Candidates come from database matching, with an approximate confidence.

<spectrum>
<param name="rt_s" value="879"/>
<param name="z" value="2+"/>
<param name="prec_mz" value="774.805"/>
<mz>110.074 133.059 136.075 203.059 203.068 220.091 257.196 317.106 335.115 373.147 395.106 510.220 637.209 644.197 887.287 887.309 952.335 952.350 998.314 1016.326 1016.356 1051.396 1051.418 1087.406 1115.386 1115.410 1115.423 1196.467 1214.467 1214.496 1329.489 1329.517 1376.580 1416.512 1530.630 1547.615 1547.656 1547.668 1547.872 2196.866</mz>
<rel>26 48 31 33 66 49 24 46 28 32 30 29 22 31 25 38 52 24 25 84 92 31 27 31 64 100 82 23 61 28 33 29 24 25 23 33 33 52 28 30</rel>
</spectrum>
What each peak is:
133.059,y1 +N
220.091,y2 +S
335.115,y3 +D
644.197,b5
887.309,b7 +GW
1016.356,b8 +E
1115.410,b9 +V
1214.467,b10 +V
1329.517,b11 +D
1416.512,b12 +S
317.106,y3-H2O
637.209,b6-CH4SO
952.335,b8-CH4SO
998.314,b8-H2O
1051.396,b9-CH4SO
1196.467,b10-H2O
203.068,a2
1087.406,a9
373.147,int. GWE
110.074,H immonium
Top hit: DDM[Oxidation]EHGWEVVDSN
Assignment confidence: firm
Elemental formula: C63H89N17O27S | Backbone bonds with an ion: 7 of 12 | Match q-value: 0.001 | Source protein: E3 ubiquitin-protein ligase NEDD4-like (NEDD4L, Q96PU5) | Protein's organism: Homo sapiens | Observed mass: 1547.595 Da

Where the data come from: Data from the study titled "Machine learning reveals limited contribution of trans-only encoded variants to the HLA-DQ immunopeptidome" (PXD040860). Organism(s): Homo sapiens. Sample conditions: run type: fraction series; strain: IHW09061; material: HLA-homozygous B lymphoblastoid cells; medium: RPMI with 15% fetal bovine serum and sodium pyruvate; extract: HLA-DQ-bound peptides (SPVL3 antibody affinity eluate); fraction: RP-HPLC fraction 20. Data were acquired on peptides that had not been treated with a protease. Spectra from TripleTOF 5600.